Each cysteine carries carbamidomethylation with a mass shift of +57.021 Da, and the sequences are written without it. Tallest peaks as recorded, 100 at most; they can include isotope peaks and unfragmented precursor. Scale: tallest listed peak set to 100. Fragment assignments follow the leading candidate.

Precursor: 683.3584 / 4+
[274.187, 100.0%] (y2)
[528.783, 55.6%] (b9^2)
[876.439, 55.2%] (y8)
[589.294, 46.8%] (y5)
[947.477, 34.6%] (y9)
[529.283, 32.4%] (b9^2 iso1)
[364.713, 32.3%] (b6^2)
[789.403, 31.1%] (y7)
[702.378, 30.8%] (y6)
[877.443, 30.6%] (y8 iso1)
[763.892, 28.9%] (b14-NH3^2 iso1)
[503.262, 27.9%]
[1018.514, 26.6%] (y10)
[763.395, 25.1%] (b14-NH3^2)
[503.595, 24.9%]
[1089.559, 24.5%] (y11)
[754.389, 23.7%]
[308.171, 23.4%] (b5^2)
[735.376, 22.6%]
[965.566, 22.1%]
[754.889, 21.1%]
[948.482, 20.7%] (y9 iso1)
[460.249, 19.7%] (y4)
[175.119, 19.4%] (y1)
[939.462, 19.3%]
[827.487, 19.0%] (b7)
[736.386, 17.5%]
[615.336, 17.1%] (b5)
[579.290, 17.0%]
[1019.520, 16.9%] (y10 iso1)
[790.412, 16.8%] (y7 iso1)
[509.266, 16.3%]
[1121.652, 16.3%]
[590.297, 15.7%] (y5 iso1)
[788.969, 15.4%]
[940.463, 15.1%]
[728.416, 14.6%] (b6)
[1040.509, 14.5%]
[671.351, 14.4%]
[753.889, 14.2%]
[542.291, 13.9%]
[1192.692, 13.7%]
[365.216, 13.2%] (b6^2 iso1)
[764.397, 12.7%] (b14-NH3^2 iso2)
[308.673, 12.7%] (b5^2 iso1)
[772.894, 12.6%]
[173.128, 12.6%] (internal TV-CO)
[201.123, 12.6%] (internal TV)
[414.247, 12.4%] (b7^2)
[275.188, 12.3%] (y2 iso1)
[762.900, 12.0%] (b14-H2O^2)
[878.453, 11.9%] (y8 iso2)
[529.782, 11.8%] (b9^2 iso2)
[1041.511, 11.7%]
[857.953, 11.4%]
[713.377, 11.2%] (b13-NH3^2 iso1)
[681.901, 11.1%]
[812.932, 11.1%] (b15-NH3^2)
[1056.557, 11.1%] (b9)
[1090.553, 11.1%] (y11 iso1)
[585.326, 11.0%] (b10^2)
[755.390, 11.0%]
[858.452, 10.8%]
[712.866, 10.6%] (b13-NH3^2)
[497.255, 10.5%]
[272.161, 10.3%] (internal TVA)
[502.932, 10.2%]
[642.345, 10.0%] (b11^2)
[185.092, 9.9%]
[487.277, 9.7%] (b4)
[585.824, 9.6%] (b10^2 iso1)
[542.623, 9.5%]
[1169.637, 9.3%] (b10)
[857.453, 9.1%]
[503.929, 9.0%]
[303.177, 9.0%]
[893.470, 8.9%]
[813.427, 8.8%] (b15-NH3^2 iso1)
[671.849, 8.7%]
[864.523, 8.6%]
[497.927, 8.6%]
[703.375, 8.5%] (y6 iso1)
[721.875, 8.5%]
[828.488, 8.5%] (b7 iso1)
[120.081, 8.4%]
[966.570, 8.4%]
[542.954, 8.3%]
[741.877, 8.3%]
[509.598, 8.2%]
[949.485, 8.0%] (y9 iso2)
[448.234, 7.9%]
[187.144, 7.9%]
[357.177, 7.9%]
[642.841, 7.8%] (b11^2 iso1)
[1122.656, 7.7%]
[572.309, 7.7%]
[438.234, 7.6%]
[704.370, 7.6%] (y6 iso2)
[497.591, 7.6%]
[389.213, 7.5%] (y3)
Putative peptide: HIHVQLVNDLNGTTVAAASSIEADVR (0.99)
Modified residues: none | Theoretical neutral mass: 2729.4097 Da | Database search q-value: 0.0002 | Order not fixed by the main ion series: H1-V4, N8-D9, G12-V15

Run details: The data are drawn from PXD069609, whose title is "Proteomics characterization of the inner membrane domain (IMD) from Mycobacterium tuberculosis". Derived from Mycobacterium tuberculosis TBR27. Sample conditions: material: inner membrane domain fraction; medium: Middlebrook 7H9 with OADC. Digestion of the proteins employed trypsin. Measured on Q Exactive.